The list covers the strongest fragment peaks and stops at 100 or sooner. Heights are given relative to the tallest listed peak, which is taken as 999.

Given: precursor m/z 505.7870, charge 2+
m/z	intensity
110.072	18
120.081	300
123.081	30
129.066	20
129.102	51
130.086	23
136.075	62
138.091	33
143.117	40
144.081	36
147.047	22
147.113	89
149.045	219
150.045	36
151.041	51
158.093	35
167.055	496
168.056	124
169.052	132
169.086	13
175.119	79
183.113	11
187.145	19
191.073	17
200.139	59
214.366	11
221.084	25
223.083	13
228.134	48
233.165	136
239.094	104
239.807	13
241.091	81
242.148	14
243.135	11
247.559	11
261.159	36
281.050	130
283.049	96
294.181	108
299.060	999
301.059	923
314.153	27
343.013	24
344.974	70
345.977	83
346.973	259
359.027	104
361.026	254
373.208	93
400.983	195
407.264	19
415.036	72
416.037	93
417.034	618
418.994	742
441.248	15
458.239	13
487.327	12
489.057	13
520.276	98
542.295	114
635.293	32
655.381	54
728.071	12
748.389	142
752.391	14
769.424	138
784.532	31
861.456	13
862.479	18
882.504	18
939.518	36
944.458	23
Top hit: AGLNITFFK 0.90
PTMs: none; Bonds covered: 8 of 8; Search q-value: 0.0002; Protein match: Outermembrane protein (SAMN05444388_10461, A0A1M5M656); Location: 246-254; Measured neutral mass: 1009.559 Da; Order not shown by the fragments: none
Fragment assignments: 120.081 [F immonium], 769.424 [y6+], 542.295 [y4+], 294.181 [y2+], 147.113 [y1+], 655.381 [y5+], 129.102 [y1-H2O+], 939.518 [y8+], 130.086 [y1-NH3+], 129.066 [b2+], 882.504 [y7+], 441.248 [y3+], 242.148 [b3+], 752.391 [y6-NH3+]

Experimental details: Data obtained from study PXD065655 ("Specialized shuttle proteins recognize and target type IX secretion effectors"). This one is from Flavobacterium johnsoniae. Cells cross-linked with DSSO, lysed in DDM, anti-GFP agarose pull-down, short SDS-PAGE stacking, in-gel trypsin digest; nanoLC C18 50 cm, Q Exactive Plus, data-dependent top-10 HCD, label-free quantification. Recorded for this sample: strain: CJ1827 (streptomycin-resistant derivative of ATCC 17061); material: cell lysate; medium: Casitone Yeast Extract (CYE); extract: anti-GFP co-immunoprecipitation after DSSO cross-linking. Enzyme used for proteolysis: trypsin. Data acquired on Q Exactive Plus. These are deconvoluted peaks, so an ion of higher charge, the precursor included, can appear at its 1+ m/z.